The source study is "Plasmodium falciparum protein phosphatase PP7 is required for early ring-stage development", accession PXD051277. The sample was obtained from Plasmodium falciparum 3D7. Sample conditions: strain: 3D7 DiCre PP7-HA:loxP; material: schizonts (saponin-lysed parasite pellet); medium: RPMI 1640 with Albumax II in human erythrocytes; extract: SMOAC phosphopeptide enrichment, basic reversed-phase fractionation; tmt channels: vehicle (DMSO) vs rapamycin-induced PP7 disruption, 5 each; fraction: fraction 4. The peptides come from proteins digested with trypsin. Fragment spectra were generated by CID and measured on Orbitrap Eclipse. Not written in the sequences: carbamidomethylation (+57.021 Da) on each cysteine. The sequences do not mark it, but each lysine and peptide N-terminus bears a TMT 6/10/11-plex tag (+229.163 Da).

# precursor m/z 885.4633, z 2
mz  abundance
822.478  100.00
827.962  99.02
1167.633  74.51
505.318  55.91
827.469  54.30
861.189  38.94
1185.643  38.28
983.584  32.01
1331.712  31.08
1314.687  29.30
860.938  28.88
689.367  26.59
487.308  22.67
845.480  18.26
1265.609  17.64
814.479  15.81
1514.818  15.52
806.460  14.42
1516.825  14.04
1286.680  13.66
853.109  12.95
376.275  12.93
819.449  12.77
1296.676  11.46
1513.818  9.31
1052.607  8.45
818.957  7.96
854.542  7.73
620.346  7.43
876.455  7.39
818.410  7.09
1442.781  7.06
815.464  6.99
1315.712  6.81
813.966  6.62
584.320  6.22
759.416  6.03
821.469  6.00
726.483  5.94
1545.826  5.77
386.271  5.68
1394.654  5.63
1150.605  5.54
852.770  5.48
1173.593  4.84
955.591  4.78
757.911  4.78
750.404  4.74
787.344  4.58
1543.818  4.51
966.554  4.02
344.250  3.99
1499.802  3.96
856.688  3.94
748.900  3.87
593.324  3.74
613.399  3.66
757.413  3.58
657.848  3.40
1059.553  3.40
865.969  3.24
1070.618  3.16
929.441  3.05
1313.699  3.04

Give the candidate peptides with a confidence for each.
RLNLQES[Phospho]DEK
Confidence: firm, 99%
Lower-ranked matches: nothing close

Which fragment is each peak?
y1	376.275
b1	386.271
y2-H2O	487.308
y2	505.318
b8-H3PO4++	584.320
b3	613.399
y3	620.346
y4-H3PO4	689.367
b4	726.483
y4	787.344
y5-H3PO4	818.410
b5	854.542
p-H2O++	876.455
a6	955.591
b6-NH3	966.554
b6	983.584
b7-H3PO4	1052.607
y7-H3PO4	1059.553
b8-H3PO4	1167.633
y8-H3PO4	1173.593
b8	1265.609
y9-H3PO4	1286.680
b9-H3PO4	1296.676
b9	1394.654

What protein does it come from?
AP2 domain transcription factor, putative (PF3D7_1107800, Q8IIS4), residues 213 to 222.